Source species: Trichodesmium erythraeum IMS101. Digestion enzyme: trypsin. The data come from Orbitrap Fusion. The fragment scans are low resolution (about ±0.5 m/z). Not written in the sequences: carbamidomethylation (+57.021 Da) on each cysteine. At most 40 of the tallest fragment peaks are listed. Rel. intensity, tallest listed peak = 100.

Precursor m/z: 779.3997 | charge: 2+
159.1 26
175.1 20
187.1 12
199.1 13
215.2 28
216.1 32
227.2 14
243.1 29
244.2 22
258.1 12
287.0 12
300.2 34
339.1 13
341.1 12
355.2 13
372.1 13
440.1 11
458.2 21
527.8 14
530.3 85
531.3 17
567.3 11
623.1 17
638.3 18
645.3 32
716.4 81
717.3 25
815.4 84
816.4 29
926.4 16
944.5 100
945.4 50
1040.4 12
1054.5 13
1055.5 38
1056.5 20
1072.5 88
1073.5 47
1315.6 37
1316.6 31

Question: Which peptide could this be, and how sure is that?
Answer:
1. LEGWQEVADLIER (confidence 99%)

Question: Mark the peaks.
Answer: y1 +R 175.1, y4 +LIE 530.3, y5 +D 645.3, y6 +A 716.4, y7 +V 815.4, y8 +E 944.5, y9 +Q 1072.5, y11 +GW 1315.6, b2 +LE 243.1, b3 +G 300.2, y2-NH3 287.0, y8-H2O 926.4, y9-H2O 1054.5, y9-NH3 1055.5, y9-H2O++ 527.8, a2 215.2, a4 458.2, W immonium 159.1, y4 M+1 531.3, y6 M+1 717.3, y7 M+1 816.4, y8 M+1 945.4, y9-NH3 M+1 1056.5, y9 M+1 1073.5, y11 M+1 1316.6

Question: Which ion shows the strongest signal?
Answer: Identity of m/z 944.5: y8 - the last 8 residues (EVADLIER), charge 1+.

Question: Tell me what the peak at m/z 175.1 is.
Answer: m/z 175.1, ion y1, the last residue (R), charge 1+.